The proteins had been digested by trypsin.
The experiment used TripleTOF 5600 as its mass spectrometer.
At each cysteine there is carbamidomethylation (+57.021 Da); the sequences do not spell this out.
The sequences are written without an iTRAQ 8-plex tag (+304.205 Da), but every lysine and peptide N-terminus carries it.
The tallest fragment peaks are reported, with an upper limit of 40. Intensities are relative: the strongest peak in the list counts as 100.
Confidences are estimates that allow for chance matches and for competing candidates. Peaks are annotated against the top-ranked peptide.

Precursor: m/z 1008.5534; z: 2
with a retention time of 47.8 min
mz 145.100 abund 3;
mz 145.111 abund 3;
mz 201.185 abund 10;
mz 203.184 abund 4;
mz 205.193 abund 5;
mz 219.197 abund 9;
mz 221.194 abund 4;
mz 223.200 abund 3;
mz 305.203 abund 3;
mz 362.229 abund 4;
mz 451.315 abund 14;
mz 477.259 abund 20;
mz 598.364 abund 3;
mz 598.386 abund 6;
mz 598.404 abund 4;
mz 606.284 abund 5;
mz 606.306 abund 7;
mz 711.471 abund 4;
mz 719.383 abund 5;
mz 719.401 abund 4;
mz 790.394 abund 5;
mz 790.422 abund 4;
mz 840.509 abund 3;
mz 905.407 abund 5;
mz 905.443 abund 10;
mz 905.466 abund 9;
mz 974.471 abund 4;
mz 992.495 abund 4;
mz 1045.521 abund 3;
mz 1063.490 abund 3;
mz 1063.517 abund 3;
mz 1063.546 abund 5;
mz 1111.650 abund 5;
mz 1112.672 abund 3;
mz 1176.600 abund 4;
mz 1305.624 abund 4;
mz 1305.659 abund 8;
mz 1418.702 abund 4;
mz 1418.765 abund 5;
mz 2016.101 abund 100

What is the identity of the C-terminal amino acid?
K = lysine.

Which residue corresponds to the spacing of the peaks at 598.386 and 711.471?
The distance between the peaks is 113.085, which fits the residue mass of leucine or isoleucine (L/I), 113.084.

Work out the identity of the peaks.
- y1, 451.315
- y2, 598.386
- y3, 711.471
- y4, 840.509
- y7, 1111.650
- b1, 362.229
- b2, 477.259
- b3, 606.306
- b4, 719.383
- b5, 790.422
- b6, 905.443
- b7, 992.495
- b8, 1063.517
- b9, 1176.600
- b10, 1305.659
- b7-18, 974.471
- b8-18, 1045.521
- precursor, 2016.101

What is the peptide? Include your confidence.
GDELADSALEIFK
P(correct): 0.99

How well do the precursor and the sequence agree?
That is an error of -5.7 ppm, since the calculated m/z is 1008.5591.

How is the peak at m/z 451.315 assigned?
m/z 451.315 represents y1, namely the last residue (K), charge 1+.